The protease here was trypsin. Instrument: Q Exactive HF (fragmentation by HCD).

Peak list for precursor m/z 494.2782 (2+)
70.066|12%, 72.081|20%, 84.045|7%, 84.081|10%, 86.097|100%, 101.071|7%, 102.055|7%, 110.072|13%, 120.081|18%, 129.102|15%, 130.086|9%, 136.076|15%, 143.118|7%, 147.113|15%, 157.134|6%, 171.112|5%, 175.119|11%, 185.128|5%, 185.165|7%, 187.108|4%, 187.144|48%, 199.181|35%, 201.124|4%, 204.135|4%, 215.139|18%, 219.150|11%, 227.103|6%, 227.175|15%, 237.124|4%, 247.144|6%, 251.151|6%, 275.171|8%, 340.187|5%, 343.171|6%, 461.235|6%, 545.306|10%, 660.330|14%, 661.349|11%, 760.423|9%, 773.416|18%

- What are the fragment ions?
  - y1, 175.119
- y4, 545.306
- y5, 660.330
- y6, 773.416
- b2, 215.139
- a2, 187.144
- immonium E-H2O, 84.045
- immonium L/I, 86.097
- immonium Q, 101.071
- immonium E, 102.055

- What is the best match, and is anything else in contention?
  TLIDQLER
P(correct): 0.95
Likely co-fragmented peptide: LLVSLGEAGK (2+), giving y1 147.113, y2 204.135, b2 227.175, y3 275.171, y5 461.235, y7 661.349, y8 760.423